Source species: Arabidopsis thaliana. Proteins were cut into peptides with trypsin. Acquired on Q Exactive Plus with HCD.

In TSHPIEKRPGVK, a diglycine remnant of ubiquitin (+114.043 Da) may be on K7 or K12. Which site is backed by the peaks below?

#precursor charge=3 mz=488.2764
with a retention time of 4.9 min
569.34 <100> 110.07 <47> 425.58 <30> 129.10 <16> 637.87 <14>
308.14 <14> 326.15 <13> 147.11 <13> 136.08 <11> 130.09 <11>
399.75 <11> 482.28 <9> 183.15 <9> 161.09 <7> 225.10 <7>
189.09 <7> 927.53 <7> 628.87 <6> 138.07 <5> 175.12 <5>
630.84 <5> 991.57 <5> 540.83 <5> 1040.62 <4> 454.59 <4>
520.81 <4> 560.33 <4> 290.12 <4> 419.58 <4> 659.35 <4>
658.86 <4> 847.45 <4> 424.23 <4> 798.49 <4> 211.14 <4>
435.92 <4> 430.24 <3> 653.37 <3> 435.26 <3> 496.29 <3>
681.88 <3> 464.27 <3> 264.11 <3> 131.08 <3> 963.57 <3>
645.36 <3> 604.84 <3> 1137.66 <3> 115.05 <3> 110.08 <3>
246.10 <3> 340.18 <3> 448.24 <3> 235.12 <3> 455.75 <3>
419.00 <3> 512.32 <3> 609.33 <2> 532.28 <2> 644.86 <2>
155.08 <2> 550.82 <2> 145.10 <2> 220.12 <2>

K7 is the site: TSHPIEK[GG]RPGVK. The ion evidence from y1 at 147.11, b10^2 at 609.33 and b11^2 at 658.86 matches a modified K7 and not a modification on K12.

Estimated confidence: 99%
Peaks accounted for: Imm-H at 110.07 | y1-H2O at 129.10 | y1-NH3 at 130.09 | y1 at 147.11 | internal PG at 155.08 | a2 at 161.09 | internal PI-CO at 183.15 | b2 at 189.09 | internal PI at 211.14 | internal SH at 225.10 | internal HP at 235.12 | b3-H2O at 308.14 | b3 at 326.15 | internal PIE at 340.18 | y6^2 at 399.75 | y10^3 at 425.58 | y11^3 at 454.59 | y7^2 at 464.27 | parent-H2O^3 at 482.28 | y8^2 at 520.81 | b8^2 at 532.28 | y9-H2O^2 at 560.33 | y9^2 at 569.34 | b10^2 at 609.33 | y10-H2O^2 at 628.87 | y10^2 at 637.87 | b11^2 at 658.86 | b11^2 13C at 659.35 | y6 at 798.49 | y7 at 927.53 | y8 at 1040.62 | y9 at 1137.66